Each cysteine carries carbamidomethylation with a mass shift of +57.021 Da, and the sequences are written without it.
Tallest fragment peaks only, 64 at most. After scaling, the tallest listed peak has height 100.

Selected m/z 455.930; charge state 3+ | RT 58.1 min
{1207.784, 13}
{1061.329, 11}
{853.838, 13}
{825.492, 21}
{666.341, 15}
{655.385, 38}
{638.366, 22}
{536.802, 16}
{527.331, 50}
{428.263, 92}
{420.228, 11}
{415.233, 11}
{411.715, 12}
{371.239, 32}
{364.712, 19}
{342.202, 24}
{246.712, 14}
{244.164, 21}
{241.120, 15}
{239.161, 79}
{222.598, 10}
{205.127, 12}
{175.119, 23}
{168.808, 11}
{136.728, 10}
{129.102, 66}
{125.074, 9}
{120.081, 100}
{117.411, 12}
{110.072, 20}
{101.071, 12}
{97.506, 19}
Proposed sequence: FKQHGIQVGPVR, probability 99%
Mods: none
Elemental formula: C62H100N20O15
Calculated mass: 1364.7677 Da
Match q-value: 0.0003
Precursor neutral mass: 1364.768 Da
Assignments:
Q immonium 101.07
H immonium 110.07
F immonium 120.08
y1 175.12
y3 371.24
b7-NH3^2+ 411.72
b7^2+ 420.23
y4 428.26
y5 527.33
y6-NH3 638.37
y6 655.39
y8 825.49

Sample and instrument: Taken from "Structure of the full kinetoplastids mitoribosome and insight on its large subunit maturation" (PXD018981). The study's record names Leishmania tarentolae and Trypanosoma cruzi cruzi. Cryo-EM study of mitoribosomes purified from the kinetoplastid parasites Leishmania tarentolae and Trypanosoma cruzi. Proteomics of the purified mitoribosome samples identifies their protein composition. The two species are analysed separately, without a treatment comparison. Protein digestion was performed with trypsin. Mass spectrometer: Q Exactive.